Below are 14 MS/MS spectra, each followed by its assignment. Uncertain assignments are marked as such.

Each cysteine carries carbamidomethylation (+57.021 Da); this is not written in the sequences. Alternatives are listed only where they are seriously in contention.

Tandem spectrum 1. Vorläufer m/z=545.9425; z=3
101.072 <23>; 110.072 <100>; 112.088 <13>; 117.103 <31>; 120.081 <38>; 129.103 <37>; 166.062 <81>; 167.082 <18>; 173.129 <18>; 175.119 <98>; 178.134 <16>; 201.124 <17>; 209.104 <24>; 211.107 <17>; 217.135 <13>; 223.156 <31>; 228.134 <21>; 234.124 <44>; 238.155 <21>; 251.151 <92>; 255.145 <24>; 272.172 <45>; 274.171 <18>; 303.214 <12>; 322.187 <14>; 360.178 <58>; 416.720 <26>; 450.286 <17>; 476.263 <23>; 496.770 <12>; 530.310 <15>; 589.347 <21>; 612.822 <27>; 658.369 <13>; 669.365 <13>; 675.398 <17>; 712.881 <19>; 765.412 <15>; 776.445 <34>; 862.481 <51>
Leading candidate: LSLMTARPPMVS[+79.9663]PR [99%]
Modifications: phosphorylation on S12; Precursor mass error: +1.2 ppm; Matched intensity: 25%; Neutral mass: 1634.806 Da
Assigned peaks: 175.119 y1, 272.172 y2, 201.124 b2, 255.145 y2-17, 765.412 y7-98, 496.770 y9-98(2+), 612.822 y11-98(2+), 669.365 y12-98(2+), 712.881 y13-98(2+), 173.129 a2, 112.088 imm R-17

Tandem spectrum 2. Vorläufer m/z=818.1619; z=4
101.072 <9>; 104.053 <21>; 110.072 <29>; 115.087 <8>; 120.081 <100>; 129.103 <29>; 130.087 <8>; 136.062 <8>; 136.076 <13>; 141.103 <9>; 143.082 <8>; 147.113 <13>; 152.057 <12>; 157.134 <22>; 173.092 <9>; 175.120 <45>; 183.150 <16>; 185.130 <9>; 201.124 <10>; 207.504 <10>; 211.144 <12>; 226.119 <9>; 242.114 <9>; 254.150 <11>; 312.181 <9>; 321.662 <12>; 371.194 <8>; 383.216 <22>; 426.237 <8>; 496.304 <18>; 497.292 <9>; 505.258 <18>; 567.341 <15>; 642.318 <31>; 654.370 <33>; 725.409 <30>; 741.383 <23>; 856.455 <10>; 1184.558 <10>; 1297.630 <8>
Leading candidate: none found
Neutral mass: 3268.618 Da

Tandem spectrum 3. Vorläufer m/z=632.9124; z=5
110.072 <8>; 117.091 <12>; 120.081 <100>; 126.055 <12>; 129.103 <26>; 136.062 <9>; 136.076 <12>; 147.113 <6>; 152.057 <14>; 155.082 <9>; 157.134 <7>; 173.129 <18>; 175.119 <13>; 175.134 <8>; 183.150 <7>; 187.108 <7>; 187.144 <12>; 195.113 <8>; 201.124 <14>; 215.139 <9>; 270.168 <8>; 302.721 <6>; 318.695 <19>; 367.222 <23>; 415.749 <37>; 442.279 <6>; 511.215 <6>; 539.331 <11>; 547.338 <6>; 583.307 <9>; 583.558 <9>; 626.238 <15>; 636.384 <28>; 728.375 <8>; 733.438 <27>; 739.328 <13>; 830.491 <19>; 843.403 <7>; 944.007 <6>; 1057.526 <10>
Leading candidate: none found
Neutral mass: 3159.526 Da

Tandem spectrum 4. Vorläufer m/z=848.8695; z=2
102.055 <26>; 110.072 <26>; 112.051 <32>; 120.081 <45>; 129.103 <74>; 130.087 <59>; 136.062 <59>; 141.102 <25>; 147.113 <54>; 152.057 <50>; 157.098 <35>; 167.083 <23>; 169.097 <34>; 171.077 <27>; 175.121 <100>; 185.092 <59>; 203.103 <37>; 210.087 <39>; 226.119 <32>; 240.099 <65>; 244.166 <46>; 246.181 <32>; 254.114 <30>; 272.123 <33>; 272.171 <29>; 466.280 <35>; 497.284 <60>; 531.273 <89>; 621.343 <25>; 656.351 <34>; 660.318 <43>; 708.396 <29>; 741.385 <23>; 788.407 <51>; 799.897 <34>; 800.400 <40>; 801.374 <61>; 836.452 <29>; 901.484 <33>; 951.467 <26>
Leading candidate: TTSSTS[+79.9663]TDGASFDIVK [25%]; else TTSST[+79.9663]STDGASFDIVK [25%]; else TTSS[+79.9663]TSTDGASFDIVK [15%]; else TTS[+79.9663]STSTDGASFDIVK [15%]
Same sequence; the site is what is uncertain.
Neutral mass: 1695.724 Da
Assigned peaks, taking the likeliest candidate: 147.113 y1, 246.181 y2, 708.396 y6, 836.452 y8, 951.467 y9, 203.103 b2, 129.103 y1-18, 130.087 y1-17, 185.092 b2-18, 272.123 b3-18, 120.081 imm F

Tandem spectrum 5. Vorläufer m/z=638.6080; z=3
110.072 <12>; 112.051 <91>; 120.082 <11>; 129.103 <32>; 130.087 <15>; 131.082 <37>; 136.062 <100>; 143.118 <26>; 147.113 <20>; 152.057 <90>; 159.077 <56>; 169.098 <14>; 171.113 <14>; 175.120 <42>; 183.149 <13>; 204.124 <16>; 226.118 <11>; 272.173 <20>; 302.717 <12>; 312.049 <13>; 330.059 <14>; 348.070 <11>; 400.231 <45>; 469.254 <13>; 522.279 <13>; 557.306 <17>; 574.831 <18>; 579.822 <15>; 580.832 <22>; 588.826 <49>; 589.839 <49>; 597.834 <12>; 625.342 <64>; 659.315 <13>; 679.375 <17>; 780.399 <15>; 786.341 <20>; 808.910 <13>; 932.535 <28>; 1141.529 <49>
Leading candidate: no peptide assigned
Neutral mass: 1912.802 Da

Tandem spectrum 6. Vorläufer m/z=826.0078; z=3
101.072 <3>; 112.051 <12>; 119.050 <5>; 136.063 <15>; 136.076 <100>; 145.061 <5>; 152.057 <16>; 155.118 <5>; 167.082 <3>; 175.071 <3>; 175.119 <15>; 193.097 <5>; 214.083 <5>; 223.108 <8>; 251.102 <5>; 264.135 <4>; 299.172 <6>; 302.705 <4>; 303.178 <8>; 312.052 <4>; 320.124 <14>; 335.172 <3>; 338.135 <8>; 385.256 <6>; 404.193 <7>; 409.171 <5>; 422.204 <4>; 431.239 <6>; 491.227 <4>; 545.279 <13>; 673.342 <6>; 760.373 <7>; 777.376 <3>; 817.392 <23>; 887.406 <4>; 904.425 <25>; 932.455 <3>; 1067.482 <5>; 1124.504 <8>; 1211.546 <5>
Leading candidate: SSYASS[+79.9663]PPASSYSGYSGSQNQQR [55%]; else SSYASSPPASS[+79.9663]YSGYSGSQNQQR [15%]; else SSYASSPPAS[+79.9663]SYSGYSGSQNQQR [15%]; else SSYAS[+79.9663]SPPASSYSGYSGSQNQQR [10%]
Same sequence; the site is what is uncertain.
Neutral mass: 2475.002 Da
Assigned peaks, taking the likeliest candidate: 175.119 y1, 303.178 y2, 431.239 y3, 545.279 y4, 673.342 y5, 760.373 y6, 817.392 y7, 904.425 y8, 1067.482 y9, 1124.504 y10, 1211.546 y11, 175.071 b2, 338.135 b3, 409.171 b4, 887.406 y8-17, 320.124 b3-18, 145.061 internal SG, 223.108 internal SY-28, 251.102 internal SY, 101.072 imm Q, 136.076 imm Y

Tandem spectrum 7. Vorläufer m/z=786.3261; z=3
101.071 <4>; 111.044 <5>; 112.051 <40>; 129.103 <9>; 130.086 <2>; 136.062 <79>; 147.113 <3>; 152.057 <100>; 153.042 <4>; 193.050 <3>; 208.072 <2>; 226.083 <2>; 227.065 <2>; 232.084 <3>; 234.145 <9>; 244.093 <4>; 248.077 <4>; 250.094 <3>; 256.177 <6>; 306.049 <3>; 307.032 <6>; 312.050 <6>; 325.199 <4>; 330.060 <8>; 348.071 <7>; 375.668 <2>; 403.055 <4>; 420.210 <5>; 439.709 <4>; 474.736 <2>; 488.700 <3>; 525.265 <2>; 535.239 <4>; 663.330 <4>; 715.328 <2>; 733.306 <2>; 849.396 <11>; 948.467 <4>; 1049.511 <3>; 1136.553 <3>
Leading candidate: no peptide assigned
Neutral mass: 2355.956 Da

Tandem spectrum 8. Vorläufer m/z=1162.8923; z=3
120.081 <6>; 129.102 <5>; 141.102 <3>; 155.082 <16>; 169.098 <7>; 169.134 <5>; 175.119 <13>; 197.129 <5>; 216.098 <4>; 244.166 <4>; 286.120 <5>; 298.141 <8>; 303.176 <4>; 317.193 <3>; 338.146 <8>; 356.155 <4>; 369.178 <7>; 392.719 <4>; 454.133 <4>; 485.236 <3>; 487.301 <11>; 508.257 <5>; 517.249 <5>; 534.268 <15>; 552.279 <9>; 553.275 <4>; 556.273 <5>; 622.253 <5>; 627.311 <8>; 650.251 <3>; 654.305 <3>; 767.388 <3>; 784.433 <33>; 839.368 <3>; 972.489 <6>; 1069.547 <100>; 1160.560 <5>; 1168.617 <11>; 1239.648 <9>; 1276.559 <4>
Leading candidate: none found
Neutral mass: 3485.655 Da

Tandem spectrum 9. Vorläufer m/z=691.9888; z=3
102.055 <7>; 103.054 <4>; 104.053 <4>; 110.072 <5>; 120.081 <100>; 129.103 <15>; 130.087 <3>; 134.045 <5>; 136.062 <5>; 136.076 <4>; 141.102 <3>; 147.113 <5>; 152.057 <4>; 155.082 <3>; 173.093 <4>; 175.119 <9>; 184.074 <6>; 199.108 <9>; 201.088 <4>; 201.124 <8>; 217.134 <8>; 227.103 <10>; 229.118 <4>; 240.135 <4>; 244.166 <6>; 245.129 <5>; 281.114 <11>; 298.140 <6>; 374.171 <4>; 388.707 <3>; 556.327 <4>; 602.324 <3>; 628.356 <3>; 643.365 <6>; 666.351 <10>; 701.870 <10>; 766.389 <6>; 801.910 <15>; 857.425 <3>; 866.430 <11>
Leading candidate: unidentified
Neutral mass: 2072.945 Da

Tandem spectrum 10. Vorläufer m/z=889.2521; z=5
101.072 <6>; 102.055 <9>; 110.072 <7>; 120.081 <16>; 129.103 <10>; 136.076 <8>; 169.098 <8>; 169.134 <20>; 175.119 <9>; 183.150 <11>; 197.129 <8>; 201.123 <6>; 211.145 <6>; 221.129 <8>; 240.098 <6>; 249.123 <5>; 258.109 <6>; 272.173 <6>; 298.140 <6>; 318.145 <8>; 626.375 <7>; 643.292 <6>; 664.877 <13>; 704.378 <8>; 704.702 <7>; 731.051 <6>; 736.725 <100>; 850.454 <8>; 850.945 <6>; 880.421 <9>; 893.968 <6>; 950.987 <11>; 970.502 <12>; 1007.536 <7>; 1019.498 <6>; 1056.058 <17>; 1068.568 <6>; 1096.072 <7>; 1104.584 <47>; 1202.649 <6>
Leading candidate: no confident match
Neutral mass: 4441.224 Da

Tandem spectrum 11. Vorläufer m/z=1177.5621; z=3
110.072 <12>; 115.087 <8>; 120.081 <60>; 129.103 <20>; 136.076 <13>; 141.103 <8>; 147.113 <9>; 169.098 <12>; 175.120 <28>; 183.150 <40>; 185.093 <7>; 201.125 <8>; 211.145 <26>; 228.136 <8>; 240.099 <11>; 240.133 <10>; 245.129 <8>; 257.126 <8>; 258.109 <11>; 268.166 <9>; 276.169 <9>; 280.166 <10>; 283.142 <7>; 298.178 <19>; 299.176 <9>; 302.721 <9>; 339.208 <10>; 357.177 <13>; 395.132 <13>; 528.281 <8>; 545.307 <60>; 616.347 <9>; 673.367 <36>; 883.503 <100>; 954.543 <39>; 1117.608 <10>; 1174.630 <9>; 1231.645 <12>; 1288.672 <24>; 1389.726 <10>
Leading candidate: none found
Neutral mass: 3529.664 Da

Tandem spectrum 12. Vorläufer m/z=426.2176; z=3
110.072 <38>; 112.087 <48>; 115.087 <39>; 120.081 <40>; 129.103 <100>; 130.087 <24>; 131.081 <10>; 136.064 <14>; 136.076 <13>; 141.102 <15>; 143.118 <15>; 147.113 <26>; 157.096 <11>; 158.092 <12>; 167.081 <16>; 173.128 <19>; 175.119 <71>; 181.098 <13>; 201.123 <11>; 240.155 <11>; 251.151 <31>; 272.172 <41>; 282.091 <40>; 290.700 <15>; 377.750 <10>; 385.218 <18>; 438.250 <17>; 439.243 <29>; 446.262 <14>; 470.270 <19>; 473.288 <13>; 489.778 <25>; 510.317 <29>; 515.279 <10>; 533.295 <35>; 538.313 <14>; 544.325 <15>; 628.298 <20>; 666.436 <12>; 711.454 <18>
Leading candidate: LSSPSRIPS[+79.9663]PR [90%]; else LSS[+79.9663]PSRIPSPR [5%]
Same sequence; the site is what is uncertain.
Modifications: phosphorylation on S9; Precursor mass error: -2.1 ppm; Matched intensity: 32%; Neutral mass: 1275.631 Da
Assigned peaks, taking the likeliest candidate: 175.119 y1, 272.172 y2, 201.123 b2, 385.218 b4, 158.092 y1-17, 438.250 y4-98, 446.262 y8-98(2+), 489.778 y9-98(2+), 533.295 y10-98(2+), 173.128 a2, 112.087 imm R-17

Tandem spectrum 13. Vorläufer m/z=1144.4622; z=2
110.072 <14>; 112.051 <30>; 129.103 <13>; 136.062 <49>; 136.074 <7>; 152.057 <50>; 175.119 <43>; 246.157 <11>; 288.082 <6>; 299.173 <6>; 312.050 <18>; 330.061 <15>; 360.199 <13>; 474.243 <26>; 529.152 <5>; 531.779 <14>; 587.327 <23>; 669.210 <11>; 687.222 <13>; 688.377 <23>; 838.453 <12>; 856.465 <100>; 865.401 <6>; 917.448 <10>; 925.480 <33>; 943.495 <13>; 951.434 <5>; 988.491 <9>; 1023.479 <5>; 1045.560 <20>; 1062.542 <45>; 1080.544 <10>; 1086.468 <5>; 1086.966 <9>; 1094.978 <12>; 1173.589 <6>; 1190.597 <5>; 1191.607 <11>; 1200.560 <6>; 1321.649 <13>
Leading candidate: no confident match
Neutral mass: 2286.910 Da

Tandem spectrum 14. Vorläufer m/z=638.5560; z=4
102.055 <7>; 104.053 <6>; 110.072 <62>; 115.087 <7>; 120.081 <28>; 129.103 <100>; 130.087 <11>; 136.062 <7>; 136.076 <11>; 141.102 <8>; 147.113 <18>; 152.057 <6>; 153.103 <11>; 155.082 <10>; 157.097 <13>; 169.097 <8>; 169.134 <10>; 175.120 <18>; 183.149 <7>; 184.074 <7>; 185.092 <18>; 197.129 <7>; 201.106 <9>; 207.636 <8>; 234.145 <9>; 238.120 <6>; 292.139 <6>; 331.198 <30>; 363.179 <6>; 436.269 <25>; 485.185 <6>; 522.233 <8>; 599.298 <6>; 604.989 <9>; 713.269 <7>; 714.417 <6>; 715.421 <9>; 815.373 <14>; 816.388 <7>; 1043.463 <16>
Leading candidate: unknown
Neutral mass: 2550.195 Da

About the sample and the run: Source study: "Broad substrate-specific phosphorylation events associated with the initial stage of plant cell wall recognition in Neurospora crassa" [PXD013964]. organism=Neurospora crassa. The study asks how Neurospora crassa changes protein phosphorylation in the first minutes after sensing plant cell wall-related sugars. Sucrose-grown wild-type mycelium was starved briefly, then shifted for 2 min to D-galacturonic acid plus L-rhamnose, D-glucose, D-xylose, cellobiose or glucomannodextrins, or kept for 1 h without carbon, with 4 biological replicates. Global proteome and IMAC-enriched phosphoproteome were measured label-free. Spectra from Q Exactive.